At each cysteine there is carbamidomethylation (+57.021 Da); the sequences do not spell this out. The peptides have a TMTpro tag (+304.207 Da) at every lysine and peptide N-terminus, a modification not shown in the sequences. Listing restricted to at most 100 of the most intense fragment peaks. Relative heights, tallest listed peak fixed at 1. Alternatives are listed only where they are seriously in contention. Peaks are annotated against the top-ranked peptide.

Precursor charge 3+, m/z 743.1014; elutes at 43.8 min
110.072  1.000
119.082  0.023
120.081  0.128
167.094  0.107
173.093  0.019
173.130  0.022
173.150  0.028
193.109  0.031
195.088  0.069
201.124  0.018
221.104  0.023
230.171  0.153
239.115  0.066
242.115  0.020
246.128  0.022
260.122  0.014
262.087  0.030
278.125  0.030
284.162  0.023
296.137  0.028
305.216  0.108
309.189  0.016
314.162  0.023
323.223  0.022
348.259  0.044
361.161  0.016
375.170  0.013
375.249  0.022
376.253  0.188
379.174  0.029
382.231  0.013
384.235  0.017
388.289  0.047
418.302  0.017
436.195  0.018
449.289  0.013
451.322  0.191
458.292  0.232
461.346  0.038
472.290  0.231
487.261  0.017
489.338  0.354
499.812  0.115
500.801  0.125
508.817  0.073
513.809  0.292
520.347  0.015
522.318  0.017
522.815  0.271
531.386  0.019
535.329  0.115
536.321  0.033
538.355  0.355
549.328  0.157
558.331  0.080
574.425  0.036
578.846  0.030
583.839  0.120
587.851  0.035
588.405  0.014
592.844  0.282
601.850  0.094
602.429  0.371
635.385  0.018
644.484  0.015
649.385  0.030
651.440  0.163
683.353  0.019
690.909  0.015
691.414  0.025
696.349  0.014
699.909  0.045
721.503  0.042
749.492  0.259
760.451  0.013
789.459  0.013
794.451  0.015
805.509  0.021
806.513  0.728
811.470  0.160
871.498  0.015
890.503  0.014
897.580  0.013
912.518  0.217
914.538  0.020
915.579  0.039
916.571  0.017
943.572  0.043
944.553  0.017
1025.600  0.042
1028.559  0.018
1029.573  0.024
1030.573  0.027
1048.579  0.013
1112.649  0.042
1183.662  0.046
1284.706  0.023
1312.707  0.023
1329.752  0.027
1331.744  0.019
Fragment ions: 451.322 -> y(1) +K | 538.355 -> y(2) +S | 651.440 -> y(3) +L | 811.470 -> y(4) +C | 912.518 -> y(5) +T | 1025.600 -> y(6) +I | 376.253 -> b(1) +A | 489.338 -> b(2) +L | 749.492 -> b(4) +LF | 806.513 -> b(5) +G | 943.572 -> b(6) +H | 472.290 -> b(6)++ | 522.815 -> b(7)++ +T | 558.331 -> b(8)++ +A | 601.850 -> b(9)++ +S | 520.347 -> y(2)-H2O | 794.451 -> y(4)-NH3 | 513.809 -> b(7)-H2O++ | 549.328 -> b(8)-H2O++ | 592.844 -> b(9)-H2O++ | 649.385 -> b(10)-H2O++ | 699.909 -> b(11)-H2O++ | 348.259 -> a(1) | 461.346 -> a(2) | 574.425 -> a(3) | 915.579 -> a(6) | 167.094 -> GH-CO internal | 173.093 -> TA internal | 173.130 -> SI-CO internal | 195.088 -> GH internal | 201.124 -> SI internal | 221.104 -> HT-H2O internal | 239.115 -> HT internal | 262.087 -> TC internal | 278.125 -> GHT-H2O internal | 296.137 -> GHT internal | 375.170 -> ITC internal | 110.072 -> immonium H | 120.081 -> immonium F | 305.216 -> tag ion
Proposed peptide: ALLFGHTASITCLSK - 0.99
Molecular formula: C88[13C]14H169N21[15N]4O27S
Monoisotopic mass: 2226.2692 Da
Share of listed intensity explained: 71%
Protein's organism: Mus musculus
Measured neutral mass: 2226.282 Da
Order not fixed by the main ion series: L3-F4

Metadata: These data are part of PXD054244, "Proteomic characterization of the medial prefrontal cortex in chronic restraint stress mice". The sample analysed here came from Mus musculus. Recorded for this sample: material: medial prefrontal cortex. The proteins had been digested by trypsin. What were the spectra measured on? Orbitrap Fusion Lumos.